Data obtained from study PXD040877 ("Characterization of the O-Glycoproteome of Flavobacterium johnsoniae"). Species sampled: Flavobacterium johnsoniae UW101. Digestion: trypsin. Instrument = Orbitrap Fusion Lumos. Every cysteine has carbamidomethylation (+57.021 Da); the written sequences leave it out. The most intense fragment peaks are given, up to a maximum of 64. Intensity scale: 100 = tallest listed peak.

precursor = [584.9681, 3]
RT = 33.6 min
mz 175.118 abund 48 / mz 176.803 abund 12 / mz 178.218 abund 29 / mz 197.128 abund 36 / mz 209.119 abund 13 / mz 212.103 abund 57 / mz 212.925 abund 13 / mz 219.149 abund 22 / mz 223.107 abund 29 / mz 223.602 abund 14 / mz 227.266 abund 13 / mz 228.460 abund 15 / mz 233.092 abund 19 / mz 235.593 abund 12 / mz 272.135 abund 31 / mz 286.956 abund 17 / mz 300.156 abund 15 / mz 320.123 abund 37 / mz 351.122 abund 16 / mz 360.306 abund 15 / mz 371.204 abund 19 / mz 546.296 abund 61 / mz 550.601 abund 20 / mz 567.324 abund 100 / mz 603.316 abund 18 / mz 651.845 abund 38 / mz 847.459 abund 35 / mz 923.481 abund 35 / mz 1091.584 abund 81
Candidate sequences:
1) YSSLPNPFTNTIKDR - 90%
Modified residues: none
Precursor error: -1.0 ppm
Explained intensity: 52%
Bonds covered: 5 of 14
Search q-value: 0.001
Protein: PKD domain containing protein (Fjoh_1123, A5FKW5)
Location: 547-561
Residues the ladder does not order: Y1-L4, P7-F8, T9-D14
Ion assignments: y1 at 175.118, PN internal at 212.103, a2 at 223.107, b2-H2O at 233.092, y2-H2O at 272.135, b3-H2O at 320.123, y9++ at 546.296, y10++ at 603.316, y11++ at 651.845, y7 at 847.459, y9 at 1091.584